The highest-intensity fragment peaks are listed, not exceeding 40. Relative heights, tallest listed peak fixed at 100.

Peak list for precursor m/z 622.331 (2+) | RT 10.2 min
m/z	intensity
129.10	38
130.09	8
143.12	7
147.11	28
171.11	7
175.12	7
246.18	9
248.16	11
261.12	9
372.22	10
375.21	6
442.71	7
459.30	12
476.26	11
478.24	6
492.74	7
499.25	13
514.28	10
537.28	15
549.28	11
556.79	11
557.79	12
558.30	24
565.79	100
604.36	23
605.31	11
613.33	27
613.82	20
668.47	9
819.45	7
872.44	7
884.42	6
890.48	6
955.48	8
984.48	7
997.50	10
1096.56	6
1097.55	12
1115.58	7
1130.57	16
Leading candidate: IGTH[+15.9949]SGRFPQK
Posterior probability: 70%
Runners-up: other (30%)
Assigned peaks:
y10++: 565.79
y1-H2O: 129.10
y1: 147.11
precursor-H2O++: 613.33
precursor-NH3++: 613.82
y10: 1130.57
y9++: 537.28
b10: 1097.55
b10++: 549.28
y10-H2O++: 556.79
y3: 372.22
y1-NH3: 130.09
y8-NH3: 955.48
y7: 819.45
a2: 143.12
b8: 872.44
b2: 171.11
y8-NH3++: 478.24

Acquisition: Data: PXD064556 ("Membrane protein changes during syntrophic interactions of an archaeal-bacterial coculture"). Species listed for the study: Nitratidesulfovibrio vulgaris str. Hildenborough and Methanococcus maripaludis S2. Experimental condition: treatment: monoculture; material: whole cells; medium: CCMA medium, anaerobic, 37 °C; time: stationary phase. The digesting enzyme was trypsin. Spectra were recorded on Orbitrap Exploris 480 using HCD fragmentation.